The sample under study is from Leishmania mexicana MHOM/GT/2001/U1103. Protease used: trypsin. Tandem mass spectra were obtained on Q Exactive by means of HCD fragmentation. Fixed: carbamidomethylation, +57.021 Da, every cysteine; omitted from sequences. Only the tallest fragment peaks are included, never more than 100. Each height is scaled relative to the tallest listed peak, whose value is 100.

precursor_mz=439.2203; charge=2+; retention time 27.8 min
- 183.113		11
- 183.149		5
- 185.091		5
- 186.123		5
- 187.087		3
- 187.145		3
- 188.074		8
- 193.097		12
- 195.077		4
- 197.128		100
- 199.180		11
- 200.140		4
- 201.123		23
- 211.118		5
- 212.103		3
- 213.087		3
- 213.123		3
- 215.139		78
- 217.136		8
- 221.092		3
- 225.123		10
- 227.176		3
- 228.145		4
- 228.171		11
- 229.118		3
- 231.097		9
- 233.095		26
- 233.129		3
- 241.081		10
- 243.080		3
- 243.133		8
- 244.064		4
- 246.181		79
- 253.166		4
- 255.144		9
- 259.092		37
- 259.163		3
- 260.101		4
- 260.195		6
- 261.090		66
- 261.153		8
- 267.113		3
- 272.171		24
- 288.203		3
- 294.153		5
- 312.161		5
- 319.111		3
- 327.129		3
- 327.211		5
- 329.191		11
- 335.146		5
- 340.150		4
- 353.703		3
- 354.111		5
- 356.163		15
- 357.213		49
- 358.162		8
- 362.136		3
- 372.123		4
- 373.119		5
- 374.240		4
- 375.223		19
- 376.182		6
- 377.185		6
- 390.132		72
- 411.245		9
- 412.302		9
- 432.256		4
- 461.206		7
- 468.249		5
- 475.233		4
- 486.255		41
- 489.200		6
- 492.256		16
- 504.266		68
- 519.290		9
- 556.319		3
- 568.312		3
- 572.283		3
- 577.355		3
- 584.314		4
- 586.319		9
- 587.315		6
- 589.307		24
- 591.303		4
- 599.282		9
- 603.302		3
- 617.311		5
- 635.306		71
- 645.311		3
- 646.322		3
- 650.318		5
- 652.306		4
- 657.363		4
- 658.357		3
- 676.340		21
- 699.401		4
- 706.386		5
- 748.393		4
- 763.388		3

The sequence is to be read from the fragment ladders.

Precursor m/z 439.2203, charge 2+, neutral mass 876.426 Da.

From a start of water plus a proton (19.018), the y ions read from the C-terminal end:
y2 246.181: +227.163 = a gap that fits K + V (order open)
y3 375.223: +129.042 = E
y4 504.266: +129.043 = E
y5 635.306: +131.040 = M
y6 748.393: +113.087 = L/I
From the final y ion to the full peptide (MH+): 129.04 = E

Combined: ELMEE[gap 227.163]. These steps give only the mass of each gap. L stands for leucine or isoleucine, which have the same mass.

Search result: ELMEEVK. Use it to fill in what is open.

- VK: calculated 227.163, observed 227.163
The peptide's calculated mass is 876.426 Da.

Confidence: 99%
Fragment assignments: 246.181 y2 +VK; 375.223 y3 +E; 504.266 y4 +E; 635.306 y5 +M; 748.393 y6 +L; 243.133 b2 +EL; 228.171 y2-H2O; 357.213 y3-H2O; 486.255 y4-H2O; 225.123 b2-H2O; 356.163 b3-H2O; 215.139 a2; 340.150 EEV-H2O internal; 358.162 EEV internal; 372.123 MEE-H2O internal; 390.132 MEE internal; 489.200 MEEV internal